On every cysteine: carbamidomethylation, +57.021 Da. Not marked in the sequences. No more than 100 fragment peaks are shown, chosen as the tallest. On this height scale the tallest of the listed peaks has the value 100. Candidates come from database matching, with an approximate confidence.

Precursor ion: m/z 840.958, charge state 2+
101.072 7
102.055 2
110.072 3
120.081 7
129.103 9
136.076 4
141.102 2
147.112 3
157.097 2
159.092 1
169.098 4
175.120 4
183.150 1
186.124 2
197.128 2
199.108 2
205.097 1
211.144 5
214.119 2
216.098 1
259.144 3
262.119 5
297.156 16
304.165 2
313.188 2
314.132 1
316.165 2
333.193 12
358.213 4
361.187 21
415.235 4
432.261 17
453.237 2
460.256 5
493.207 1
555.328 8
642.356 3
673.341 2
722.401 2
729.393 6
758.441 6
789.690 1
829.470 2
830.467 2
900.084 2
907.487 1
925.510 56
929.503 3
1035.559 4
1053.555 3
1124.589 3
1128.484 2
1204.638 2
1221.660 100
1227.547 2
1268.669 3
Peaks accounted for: 175.120: y1 +R, 555.328: y5, 642.356: y6 +S, 729.393: y7 +S, 925.510: y9 +PV, 1053.555: y10 +Q, 1221.660: y12 +PA, 157.097: b2 +VG, 304.165: b3 +F, 361.187: b4 +G, 460.256: b5 +V, 1035.559: y10-H2O, 1204.638: y12-NH3, 129.103: a2, 333.193: a4, 432.261: a5, 141.102: internal PA-CO, 169.098: internal PA, 197.128: internal VP, 205.097: internal GF, 262.119: internal GFG, 297.156: internal PAQ, 101.072: imm. Q, 120.081: imm. F
Proposed sequence: VGFGVPAQPVSSPPSVR
ID confidence: near certain, 99%
Modifications: none; Intensity explained: 80%; Bonds covered: 10 of 16; Residues whose order the peaks leave open: V1-G2, P6-A7, P9-V10, P13-V16

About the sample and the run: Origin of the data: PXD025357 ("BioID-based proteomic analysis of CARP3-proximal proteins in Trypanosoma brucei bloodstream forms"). Origin (species): Trypanosoma brucei. Experimental condition: material: cells; time: bloodstream form. Digest: trypsin. Recorded on Q Exactive. Fragment m/z values are singly charged equivalents where a charge could be assigned, and as recorded otherwise.